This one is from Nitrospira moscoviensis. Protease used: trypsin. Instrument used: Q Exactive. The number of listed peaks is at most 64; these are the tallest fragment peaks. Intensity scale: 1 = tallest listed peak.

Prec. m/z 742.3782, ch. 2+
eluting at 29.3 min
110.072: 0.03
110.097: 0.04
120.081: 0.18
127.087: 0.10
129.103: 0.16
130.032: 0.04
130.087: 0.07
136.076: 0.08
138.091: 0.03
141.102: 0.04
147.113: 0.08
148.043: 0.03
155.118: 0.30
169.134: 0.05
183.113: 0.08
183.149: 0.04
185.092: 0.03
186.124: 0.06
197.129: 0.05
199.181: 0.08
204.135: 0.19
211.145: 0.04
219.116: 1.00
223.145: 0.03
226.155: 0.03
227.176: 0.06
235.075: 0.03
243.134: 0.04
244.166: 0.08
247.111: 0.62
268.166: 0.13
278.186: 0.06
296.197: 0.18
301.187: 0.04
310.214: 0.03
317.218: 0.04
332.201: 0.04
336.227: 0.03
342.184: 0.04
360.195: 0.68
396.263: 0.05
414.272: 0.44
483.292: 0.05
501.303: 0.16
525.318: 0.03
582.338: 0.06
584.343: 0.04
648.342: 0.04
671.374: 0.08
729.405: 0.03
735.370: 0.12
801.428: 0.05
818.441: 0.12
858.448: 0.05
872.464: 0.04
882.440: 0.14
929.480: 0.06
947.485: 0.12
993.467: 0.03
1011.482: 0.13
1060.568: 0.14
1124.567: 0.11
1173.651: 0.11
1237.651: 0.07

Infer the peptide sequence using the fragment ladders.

With a charge of 2+, the precursor at m/z 742.3782 amounts to 1482.742 Da as a neutral molecule.

The y ions, taken from the C-terminus, build up from water plus a proton (19.018):
y1 147.113: +128.095 = K
y2 204.135: +57.022 = G
y3 317.218: +113.083 = L/I
y4 414.272: +97.054 = P
y5 501.303: +87.031 = S
y6 648.342: +147.039 = M(+15.99)
y7 735.370: +87.028 = S
y8 882.440: +147.070 = F
y9 1011.482: +129.042 = E
y10 1124.567: +113.085 = L/I
y11 1237.651: +113.084 = L/I
Difference between MH+ and the last y ion: 246.10 = a gap that may be M(+15.99) + V (this step gives no order)

b ladder (N-terminus first), start = proton (1.007):
b2 247.111: +246.104 = a gap that may be M(+15.99) + V (this step gives no order)
b3 360.195: +113.084 = L/I

The steps fix [246.104]LLEFSM(ox)SPLGK, where a mass stands for residues that they leave open. Each L may be isoleucine.

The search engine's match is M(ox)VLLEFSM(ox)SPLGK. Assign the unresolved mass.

246.104 = M(ox)V (calculated 246.104)
Peptide mass: 1482.746 Da (calculated).

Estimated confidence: highly likely, 90%
Annotated peaks: immonium F 120.08, y1-18 129.10, y1-17 130.09, y1 147.11, b2-64 183.11, int. PL-28 183.15, int. SP 185.09, y2-18 186.12, int. LL-28 199.18, y2 204.14, int. PL 211.15, a2 219.12, int. LL 227.18, int. SM(ox) 235.08, int. LE 243.13, b2 247.11, int. PLG 268.17, b3-64 296.20, y3 317.22, a3 332.20, b3-18 342.18, b3 360.20, y4-18 396.26, y4 414.27, y5-18 483.29, y5 501.30, y6-64 584.34, y6 648.34, y7-64 671.37, y7 735.37, y8-64 818.44, y8 882.44, y9-64 947.49, y9-18 993.47, y9 1011.48, y10-64 1060.57, y10 1124.57, y11-64 1173.65, y11 1237.65